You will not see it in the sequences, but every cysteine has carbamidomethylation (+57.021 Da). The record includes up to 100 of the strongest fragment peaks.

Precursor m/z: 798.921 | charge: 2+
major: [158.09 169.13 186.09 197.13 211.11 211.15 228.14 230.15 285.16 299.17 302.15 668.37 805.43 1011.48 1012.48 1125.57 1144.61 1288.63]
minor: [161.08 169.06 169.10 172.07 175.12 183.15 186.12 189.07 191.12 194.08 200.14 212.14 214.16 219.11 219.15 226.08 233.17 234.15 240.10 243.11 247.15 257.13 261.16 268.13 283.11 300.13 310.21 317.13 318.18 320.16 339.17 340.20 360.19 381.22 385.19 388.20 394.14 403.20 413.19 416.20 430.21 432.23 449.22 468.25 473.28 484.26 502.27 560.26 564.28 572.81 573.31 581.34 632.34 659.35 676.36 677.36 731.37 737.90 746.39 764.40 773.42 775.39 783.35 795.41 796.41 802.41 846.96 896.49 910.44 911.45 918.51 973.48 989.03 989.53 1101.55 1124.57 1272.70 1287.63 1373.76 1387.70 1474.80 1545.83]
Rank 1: IPVYLTDYAAEVSR [highly likely]
Modifications: none; Chemical formula: C73H113N17O23; Intensity explained: 11%; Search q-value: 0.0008; Protein's organism: Bombyx mori; Residues the ladder does not order: I1-P2, A9-S13
Peak annotations:
- b2, 211.15
- y1-17, 158.09
- y9, 1011.48
- y1, 175.12
- y10, 1124.57
- a2, 183.15
- y7, 795.41
- y11, 1287.63
- y8, 910.44
- b4, 473.28
- b3, 310.21
- y6, 632.34

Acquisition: In terms of species, the sample is from Bombyx mori. Sample conditions: material: whole animal; time: egg, freshly laid (white); stage: egg. The digesting enzyme was trypsin. Fragment spectra were generated by HCD and measured on Orbitrap Exploris 480.